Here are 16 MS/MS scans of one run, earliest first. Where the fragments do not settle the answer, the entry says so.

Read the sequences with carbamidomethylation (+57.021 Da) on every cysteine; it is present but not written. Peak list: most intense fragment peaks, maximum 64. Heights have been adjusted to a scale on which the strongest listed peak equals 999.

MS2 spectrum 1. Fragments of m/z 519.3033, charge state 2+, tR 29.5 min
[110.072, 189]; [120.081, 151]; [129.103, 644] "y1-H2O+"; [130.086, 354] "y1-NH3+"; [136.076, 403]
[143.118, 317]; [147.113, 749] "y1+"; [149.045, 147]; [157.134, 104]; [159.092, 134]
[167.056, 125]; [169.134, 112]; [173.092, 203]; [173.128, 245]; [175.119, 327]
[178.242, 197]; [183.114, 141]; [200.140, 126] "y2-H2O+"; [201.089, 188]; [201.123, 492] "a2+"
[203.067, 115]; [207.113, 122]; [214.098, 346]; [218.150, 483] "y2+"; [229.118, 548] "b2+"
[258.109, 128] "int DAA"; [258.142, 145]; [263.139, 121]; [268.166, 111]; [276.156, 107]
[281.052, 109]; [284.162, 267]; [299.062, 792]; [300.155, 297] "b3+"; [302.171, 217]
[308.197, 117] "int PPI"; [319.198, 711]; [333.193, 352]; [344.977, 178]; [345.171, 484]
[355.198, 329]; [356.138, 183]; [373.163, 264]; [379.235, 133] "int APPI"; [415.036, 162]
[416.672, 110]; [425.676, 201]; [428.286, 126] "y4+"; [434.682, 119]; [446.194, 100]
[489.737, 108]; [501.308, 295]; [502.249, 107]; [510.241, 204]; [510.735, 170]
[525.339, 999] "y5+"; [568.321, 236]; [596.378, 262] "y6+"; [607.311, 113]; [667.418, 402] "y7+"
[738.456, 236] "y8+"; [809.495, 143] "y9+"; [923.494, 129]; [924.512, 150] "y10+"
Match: LDAAAAPPIAK
How sure: 99%

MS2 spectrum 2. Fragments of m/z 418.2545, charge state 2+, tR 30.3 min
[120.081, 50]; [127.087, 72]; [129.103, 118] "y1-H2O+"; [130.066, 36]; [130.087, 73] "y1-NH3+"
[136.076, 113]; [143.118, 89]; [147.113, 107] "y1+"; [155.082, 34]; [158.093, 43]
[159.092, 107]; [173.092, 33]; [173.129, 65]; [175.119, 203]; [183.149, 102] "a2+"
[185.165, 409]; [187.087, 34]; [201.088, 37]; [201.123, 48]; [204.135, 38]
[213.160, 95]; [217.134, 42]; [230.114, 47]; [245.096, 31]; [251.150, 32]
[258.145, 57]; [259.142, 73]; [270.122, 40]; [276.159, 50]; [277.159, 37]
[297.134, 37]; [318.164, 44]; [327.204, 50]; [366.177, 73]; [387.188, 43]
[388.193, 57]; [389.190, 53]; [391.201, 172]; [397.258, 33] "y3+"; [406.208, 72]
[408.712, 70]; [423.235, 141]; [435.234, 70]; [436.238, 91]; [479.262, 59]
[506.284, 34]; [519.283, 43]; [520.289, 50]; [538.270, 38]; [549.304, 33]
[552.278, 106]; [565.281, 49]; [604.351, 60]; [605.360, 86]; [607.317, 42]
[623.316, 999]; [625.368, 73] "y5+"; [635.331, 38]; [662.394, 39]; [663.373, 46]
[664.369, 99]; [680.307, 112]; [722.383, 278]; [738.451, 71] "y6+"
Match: PIDLHLK
How sure: 60%

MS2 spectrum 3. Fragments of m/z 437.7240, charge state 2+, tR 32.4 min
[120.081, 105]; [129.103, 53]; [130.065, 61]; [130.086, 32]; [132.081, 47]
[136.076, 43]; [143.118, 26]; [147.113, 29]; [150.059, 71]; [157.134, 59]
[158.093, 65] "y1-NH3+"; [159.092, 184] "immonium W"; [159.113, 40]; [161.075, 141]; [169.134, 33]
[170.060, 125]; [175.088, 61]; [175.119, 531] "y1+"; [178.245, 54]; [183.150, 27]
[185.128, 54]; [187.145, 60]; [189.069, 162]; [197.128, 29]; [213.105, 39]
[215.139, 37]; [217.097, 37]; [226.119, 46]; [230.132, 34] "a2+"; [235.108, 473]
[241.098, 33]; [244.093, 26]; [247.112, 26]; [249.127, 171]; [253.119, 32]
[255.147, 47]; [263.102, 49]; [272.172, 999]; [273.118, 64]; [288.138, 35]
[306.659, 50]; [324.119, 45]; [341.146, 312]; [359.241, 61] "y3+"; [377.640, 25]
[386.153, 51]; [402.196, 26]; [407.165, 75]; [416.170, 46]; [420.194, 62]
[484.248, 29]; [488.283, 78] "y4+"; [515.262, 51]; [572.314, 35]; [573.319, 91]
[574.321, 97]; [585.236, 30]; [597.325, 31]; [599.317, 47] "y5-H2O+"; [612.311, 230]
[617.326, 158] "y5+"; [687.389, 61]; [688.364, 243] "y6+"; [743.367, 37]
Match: WAEEAIR
How sure: 99%

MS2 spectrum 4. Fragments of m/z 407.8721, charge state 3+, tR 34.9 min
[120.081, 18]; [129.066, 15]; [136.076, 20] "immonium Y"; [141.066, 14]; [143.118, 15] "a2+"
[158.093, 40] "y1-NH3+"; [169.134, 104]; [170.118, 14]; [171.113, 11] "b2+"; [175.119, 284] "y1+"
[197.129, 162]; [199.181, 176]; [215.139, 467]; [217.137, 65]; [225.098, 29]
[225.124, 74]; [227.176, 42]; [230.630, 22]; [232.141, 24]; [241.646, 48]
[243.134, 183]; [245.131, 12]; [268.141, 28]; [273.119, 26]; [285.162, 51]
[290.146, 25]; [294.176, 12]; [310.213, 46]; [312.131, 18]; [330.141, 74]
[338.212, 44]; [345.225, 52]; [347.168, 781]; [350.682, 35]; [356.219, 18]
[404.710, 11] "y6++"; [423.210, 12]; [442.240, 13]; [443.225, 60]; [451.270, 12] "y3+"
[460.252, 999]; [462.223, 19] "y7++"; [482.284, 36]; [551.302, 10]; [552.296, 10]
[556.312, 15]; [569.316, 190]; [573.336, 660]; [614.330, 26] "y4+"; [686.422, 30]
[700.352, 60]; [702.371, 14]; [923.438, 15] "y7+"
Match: LGGAN[Deamidated]GHYYLR
How sure: 80%

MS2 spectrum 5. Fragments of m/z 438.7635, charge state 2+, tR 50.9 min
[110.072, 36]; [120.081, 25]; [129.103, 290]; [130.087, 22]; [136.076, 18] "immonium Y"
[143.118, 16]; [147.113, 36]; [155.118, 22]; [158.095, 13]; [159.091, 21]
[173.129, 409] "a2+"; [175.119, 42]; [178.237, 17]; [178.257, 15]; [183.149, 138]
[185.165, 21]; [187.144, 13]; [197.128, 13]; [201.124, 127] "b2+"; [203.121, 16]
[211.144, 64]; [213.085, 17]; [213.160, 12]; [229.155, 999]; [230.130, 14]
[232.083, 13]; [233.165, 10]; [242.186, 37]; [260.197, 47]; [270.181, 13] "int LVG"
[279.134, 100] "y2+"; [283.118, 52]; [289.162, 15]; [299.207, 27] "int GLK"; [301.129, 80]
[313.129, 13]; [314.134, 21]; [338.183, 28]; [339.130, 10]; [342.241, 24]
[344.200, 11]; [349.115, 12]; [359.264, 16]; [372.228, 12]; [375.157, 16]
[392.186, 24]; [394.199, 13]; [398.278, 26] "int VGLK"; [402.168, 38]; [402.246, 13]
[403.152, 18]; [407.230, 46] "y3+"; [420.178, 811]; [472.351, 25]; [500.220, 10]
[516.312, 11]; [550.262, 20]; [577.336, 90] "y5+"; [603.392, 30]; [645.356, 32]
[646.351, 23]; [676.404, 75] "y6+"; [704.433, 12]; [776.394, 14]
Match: SLVGLKPY
How sure: 40%

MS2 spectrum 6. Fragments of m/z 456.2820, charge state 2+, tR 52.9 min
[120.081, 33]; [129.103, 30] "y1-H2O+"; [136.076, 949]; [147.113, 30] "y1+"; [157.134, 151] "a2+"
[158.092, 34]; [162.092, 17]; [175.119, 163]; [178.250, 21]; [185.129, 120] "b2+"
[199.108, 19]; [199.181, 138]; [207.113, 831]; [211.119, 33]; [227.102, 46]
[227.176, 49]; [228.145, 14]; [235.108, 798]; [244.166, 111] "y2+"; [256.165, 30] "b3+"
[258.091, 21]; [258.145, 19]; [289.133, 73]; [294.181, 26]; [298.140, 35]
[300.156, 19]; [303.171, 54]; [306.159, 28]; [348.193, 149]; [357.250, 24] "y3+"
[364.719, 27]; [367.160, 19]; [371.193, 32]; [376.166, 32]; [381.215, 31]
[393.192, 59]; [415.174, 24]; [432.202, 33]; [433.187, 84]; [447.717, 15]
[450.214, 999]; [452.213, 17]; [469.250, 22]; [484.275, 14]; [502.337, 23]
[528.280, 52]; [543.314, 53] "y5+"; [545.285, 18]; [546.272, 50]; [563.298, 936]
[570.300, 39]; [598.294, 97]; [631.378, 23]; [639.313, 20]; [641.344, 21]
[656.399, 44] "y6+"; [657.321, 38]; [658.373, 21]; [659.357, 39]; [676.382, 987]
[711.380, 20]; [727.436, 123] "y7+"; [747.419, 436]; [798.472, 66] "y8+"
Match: LAALADLPK
How sure: 90%

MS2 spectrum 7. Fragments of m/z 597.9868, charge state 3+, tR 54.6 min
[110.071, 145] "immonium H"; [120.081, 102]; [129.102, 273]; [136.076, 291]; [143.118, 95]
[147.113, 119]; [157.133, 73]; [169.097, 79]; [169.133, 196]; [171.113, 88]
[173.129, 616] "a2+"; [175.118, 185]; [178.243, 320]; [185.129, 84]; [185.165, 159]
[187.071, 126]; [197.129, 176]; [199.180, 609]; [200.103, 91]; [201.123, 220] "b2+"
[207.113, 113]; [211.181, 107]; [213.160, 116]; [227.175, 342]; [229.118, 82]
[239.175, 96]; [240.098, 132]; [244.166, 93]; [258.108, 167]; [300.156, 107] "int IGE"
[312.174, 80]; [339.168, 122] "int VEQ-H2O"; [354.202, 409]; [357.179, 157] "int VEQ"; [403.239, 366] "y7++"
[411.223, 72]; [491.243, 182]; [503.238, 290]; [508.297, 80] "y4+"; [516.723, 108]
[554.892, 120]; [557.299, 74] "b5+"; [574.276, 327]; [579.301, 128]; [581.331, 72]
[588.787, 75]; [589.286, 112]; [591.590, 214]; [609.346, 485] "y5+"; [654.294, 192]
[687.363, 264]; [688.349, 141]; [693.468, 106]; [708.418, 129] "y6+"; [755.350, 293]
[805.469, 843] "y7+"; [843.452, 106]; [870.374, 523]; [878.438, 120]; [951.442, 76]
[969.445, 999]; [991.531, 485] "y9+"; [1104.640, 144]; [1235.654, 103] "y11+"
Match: TVEQVMIGEPVTVRPH
How sure: 90%

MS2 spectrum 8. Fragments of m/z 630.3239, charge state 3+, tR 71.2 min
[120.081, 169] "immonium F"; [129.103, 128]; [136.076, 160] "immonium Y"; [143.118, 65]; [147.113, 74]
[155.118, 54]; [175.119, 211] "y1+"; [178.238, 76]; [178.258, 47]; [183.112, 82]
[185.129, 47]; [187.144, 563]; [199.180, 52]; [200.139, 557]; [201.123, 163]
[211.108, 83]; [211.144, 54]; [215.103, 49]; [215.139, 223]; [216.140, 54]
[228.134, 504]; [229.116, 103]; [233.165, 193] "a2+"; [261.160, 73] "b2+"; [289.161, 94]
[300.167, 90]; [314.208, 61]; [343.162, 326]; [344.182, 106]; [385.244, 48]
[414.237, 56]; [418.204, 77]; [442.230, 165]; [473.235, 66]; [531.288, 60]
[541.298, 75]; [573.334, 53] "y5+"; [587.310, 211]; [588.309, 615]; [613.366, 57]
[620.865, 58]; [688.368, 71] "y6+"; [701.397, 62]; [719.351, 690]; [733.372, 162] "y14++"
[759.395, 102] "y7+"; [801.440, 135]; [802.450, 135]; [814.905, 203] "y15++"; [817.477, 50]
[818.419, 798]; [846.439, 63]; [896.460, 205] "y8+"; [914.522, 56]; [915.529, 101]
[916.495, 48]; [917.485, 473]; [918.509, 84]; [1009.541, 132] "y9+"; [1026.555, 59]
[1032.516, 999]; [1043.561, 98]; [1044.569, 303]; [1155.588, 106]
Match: LFYGGDQVIHADDVIAR
How sure: 99%

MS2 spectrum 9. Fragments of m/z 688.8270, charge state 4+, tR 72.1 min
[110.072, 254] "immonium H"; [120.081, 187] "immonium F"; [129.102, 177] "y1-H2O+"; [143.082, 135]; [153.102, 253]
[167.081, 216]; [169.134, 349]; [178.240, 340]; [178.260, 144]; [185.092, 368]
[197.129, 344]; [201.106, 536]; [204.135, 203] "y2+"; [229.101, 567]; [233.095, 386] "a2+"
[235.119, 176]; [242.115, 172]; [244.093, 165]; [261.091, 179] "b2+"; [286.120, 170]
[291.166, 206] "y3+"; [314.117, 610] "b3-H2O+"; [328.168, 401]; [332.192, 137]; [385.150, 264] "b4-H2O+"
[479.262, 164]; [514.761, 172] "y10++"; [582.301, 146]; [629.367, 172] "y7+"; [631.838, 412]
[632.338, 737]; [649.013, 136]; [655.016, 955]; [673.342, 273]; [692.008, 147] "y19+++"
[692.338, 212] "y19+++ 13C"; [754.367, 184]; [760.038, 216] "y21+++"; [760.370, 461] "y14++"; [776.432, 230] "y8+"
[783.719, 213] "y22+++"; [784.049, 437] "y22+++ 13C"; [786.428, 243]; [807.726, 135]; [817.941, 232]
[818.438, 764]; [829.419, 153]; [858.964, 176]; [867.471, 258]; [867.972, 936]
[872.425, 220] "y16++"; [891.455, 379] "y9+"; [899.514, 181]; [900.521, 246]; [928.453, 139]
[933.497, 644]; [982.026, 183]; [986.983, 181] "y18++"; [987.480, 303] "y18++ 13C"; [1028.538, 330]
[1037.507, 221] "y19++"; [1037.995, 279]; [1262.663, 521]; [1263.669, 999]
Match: EMAAAGFTTQSHTYNLHDFGPLASGK at M+1
How sure: 98%

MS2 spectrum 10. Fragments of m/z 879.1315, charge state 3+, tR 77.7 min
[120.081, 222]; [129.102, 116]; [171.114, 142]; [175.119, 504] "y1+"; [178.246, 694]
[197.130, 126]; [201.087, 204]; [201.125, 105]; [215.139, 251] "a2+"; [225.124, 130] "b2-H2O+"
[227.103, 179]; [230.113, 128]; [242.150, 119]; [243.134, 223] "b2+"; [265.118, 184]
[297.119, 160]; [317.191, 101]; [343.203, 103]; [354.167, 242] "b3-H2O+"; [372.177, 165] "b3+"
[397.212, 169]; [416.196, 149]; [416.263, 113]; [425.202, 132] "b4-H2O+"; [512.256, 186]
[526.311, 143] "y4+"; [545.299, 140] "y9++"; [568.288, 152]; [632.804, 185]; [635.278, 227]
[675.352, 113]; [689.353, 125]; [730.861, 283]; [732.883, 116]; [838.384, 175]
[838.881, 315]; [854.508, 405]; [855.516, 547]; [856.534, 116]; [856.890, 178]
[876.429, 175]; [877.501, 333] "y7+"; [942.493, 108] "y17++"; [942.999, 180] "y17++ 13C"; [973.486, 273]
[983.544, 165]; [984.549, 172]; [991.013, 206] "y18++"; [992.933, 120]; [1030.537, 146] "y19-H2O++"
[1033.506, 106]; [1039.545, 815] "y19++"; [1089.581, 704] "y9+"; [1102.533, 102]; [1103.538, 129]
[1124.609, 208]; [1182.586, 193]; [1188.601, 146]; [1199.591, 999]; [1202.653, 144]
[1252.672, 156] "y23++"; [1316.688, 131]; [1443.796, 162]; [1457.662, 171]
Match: ELEALPPGPGNDLQIPDTHLTLHR at M+2
How sure: 99%

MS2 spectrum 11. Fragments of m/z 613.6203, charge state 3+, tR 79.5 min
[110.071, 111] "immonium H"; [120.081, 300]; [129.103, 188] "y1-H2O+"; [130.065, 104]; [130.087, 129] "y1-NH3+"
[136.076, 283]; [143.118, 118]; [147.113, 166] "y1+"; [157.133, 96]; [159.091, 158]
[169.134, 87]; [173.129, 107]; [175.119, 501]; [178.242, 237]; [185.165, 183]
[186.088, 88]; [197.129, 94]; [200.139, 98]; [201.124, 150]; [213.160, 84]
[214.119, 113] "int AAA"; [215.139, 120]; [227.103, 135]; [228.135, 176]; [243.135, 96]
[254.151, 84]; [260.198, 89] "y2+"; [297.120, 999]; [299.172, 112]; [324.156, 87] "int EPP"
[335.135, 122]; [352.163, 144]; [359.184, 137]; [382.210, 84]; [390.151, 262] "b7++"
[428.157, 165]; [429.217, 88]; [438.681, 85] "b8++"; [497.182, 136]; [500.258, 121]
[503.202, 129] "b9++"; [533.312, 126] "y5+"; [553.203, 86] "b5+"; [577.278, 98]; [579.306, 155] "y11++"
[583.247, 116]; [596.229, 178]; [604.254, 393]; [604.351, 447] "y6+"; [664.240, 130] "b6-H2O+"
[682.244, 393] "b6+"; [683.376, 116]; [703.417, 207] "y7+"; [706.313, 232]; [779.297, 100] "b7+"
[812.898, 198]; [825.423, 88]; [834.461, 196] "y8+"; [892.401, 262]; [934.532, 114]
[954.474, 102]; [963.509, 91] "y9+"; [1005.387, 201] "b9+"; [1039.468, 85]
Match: DN[Deamidated]HGQEPPEMVAAAMLK
How sure: 65%
Other candidates: DNHGQ[Deamidated]EPPEMVAAAMLK (30%)
The doubt is over which residue is modified.

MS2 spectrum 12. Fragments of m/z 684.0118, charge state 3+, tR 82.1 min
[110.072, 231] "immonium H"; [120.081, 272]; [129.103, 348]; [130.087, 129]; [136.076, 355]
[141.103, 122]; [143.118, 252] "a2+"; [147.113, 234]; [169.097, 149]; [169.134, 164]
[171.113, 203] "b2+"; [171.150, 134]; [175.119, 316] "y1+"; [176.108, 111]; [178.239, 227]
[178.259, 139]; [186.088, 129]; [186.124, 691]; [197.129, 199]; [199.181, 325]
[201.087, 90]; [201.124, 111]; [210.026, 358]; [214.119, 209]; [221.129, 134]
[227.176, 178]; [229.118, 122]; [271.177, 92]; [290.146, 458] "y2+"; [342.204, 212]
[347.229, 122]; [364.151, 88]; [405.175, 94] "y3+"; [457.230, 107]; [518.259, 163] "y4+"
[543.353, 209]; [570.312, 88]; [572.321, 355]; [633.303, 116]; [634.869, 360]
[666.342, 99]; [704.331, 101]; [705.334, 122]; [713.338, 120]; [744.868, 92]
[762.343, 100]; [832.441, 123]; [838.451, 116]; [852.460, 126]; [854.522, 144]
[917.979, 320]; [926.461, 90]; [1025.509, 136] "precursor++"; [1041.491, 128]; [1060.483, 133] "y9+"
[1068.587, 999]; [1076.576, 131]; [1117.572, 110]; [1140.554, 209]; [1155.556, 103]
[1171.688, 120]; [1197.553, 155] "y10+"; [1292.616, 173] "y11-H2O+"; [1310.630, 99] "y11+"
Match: VAENINVLHNLAEDIN[Deamidated]DR
How sure: 90%

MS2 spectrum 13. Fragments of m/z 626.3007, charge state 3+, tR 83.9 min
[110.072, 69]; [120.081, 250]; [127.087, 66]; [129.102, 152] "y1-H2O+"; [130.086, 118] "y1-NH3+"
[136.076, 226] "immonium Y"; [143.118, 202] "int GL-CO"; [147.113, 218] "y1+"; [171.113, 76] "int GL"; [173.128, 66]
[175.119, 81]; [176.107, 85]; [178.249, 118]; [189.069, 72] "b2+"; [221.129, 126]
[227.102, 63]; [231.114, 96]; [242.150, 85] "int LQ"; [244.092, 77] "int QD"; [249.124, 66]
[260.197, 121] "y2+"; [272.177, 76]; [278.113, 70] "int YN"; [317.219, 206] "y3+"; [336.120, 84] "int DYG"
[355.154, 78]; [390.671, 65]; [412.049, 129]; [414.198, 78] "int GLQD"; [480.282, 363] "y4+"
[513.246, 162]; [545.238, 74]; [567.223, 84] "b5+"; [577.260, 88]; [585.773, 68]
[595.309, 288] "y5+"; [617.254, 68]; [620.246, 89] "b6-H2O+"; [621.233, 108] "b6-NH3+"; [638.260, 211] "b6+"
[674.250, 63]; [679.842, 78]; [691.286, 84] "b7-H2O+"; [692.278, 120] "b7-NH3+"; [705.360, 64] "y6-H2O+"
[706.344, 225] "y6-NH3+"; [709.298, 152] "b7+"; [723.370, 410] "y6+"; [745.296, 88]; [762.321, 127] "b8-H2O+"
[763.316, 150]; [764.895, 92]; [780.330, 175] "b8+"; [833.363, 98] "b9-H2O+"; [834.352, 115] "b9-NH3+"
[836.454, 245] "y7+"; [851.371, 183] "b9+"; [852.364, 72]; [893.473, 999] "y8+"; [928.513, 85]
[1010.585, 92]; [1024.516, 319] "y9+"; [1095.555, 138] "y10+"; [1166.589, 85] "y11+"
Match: MGTYNAAAAMGLQDYGIK at M+2
How sure: 99%

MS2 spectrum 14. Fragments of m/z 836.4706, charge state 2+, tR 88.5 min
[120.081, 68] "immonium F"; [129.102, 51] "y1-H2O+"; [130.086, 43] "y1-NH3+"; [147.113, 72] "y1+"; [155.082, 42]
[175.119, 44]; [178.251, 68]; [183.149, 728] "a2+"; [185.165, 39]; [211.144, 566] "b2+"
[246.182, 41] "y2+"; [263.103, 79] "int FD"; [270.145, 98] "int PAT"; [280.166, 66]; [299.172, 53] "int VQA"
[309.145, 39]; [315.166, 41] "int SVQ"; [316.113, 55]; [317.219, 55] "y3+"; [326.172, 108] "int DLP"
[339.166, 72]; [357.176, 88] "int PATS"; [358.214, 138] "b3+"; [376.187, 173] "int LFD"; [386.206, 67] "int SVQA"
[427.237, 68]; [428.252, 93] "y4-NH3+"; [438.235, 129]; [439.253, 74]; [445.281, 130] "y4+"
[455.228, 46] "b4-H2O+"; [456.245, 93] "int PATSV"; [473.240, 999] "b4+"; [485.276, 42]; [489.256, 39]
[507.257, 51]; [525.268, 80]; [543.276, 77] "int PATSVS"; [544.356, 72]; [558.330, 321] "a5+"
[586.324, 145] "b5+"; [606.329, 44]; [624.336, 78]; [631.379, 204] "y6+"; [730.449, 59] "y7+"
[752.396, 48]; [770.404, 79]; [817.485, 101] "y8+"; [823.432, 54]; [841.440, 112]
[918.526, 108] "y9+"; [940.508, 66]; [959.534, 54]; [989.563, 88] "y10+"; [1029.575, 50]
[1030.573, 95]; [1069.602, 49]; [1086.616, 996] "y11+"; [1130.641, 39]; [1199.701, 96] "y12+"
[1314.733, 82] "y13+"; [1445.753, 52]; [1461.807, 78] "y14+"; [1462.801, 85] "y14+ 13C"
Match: PLFDLPATSVSVQAVK
How sure: 99%

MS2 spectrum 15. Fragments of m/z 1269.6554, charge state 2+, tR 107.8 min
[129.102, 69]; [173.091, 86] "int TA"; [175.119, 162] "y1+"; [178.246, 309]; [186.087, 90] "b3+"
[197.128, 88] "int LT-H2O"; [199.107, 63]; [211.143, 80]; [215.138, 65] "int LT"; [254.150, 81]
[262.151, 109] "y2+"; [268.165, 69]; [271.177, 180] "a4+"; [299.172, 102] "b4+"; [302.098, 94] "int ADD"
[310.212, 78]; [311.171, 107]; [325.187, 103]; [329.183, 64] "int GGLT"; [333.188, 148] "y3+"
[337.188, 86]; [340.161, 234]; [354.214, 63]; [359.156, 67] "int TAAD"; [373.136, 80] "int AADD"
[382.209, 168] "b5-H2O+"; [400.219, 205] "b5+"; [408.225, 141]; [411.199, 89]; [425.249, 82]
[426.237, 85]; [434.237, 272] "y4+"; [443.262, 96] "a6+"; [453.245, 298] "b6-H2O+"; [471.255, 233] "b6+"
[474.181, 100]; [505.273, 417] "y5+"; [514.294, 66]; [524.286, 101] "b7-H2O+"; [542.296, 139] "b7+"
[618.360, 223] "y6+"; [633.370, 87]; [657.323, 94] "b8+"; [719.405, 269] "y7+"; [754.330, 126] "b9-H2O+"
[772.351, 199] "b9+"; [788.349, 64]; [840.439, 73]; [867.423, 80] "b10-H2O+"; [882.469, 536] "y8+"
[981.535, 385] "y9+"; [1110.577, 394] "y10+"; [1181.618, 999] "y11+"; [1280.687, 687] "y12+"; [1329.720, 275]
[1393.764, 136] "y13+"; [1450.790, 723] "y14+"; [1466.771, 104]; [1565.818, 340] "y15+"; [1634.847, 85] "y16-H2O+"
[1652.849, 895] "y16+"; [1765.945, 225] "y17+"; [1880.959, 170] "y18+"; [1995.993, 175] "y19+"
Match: AGGLTAADDISDGLVAEVYTLATASR at M+1
How sure: 90%

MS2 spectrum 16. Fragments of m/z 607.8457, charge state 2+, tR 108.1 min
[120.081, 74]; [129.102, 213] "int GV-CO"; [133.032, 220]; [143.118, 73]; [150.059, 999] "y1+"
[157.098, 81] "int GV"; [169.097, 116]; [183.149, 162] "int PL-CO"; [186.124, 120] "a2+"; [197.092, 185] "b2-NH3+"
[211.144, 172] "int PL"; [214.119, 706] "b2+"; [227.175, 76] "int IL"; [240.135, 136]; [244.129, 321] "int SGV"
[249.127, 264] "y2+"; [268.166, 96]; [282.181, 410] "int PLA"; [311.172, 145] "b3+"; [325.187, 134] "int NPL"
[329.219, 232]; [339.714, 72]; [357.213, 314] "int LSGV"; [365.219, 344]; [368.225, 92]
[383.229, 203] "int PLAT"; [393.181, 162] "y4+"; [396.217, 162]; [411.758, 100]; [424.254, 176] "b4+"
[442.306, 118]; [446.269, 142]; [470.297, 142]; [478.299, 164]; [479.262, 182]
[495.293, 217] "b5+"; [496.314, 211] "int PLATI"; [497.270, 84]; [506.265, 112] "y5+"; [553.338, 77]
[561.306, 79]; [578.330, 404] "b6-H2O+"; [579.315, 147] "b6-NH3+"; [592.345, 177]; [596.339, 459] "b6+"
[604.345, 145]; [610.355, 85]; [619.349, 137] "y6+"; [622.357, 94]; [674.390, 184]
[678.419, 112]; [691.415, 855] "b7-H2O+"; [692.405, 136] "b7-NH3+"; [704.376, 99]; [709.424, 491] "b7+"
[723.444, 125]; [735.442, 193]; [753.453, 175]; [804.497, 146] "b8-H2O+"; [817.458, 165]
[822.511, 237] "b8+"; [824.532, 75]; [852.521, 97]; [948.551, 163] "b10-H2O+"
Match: VNPLATILSGVM
How sure: 99%

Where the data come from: The sample analysed here came from Moorella thermoacetica ATCC 39073. Conditions of this sample: strain: ATCC 39073. The protein sample was treated with trypsin for digestion. MS/MS on Orbitrap Fusion Lumos, fragmentation by HCD.